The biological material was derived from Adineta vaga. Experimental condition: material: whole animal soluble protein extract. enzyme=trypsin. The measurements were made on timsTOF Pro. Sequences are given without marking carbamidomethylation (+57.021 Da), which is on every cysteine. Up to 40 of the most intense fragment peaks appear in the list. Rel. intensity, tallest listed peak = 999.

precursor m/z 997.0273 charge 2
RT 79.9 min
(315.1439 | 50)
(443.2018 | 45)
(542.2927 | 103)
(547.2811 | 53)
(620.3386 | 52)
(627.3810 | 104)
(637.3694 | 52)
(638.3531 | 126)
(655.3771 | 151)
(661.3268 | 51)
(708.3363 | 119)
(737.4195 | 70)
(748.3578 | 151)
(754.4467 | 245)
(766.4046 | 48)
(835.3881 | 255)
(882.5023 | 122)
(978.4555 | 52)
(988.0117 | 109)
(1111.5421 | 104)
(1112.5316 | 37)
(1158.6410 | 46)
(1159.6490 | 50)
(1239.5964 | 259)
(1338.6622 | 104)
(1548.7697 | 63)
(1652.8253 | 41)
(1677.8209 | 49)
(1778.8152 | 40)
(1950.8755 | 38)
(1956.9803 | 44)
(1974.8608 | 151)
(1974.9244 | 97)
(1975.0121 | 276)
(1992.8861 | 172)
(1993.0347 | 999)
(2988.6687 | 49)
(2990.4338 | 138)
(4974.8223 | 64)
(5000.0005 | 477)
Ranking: {"AGVINSLVQIYSSNSLDGR": "99%"}
Modified residues: none; Formula: C85H141N25O30; Intensity explained: 61%; Backbone bonds with an ion: 9 of 18; Observed mass: 1992.040 Da
Peak labels:
- 542.29: b6
- 547.28: y5
- 627.38: a7
- 637.37: b7-H2O
- 638.35: b7-NH3
- 655.38: b7
- 661.33: y6
- 737.42: b8-NH3
- 748.36: y7
- 754.45: b8
- 835.39: y8
- 882.50: b9
- 988.01: parent-H2O++
- 1111.54: y10
- 1158.64: b11
- 1159.65: b11 iso1
- 1239.60: y11
- 1338.66: y12
- 1652.83: y15
- 1993.03: parent